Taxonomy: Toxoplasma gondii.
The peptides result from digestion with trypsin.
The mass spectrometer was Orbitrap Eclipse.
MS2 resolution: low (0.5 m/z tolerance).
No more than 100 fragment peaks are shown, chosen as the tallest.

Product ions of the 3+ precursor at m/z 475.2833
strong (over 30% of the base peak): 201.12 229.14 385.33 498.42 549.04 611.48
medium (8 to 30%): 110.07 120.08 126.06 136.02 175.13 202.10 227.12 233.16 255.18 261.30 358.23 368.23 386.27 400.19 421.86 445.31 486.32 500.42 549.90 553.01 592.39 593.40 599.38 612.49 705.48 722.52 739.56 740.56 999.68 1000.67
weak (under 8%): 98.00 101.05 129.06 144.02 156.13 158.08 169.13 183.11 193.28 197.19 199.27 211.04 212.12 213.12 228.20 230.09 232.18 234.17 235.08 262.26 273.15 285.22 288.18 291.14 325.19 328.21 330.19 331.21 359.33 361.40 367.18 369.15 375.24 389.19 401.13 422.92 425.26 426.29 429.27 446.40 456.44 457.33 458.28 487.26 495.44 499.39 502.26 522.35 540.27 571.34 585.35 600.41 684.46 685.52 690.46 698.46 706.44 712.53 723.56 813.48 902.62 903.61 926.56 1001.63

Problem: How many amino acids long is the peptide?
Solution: Residue count: 12.

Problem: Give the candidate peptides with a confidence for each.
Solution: DIVPPYQLLPLR
Conf.: 0.99
Other contenders: none

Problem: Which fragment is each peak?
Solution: [(136.02, "imm. Y"), (175.13, "y1"), (201.12, "a2"), (229.14, "b2"), (288.18, "y2"), (328.21, "b3"), (368.23, "y3-NH3"), (369.15, "y3-NH3 13C"), (385.33, "y3"), (386.27, "y3 13C"), (425.26, "b4"), (498.42, "y4"), (499.39, "y4 13C"), (500.42, "y8(2+)"), (522.35, "b5"), (549.04, "y9(2+)"), (611.48, "y5"), (612.49, "y5 13C"), (722.52, "y6-NH3"), (723.56, "y6-NH3 13C"), (739.56, "y6"), (740.56, "y6 13C"), (813.48, "b7"), (902.62, "y7"), (903.61, "y7 13C"), (926.56, "b8"), (999.68, "y8"), (1000.67, "y8 13C")]

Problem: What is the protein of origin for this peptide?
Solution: Uncharacterized protein (TGME49_220370, S8F8Q9), residues 207 to 218.

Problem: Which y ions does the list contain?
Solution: y1, y2, y3, y4, y5, y6, y7, y8 and y9.

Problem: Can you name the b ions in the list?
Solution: b2, b3, b4, b5, b7 and b8.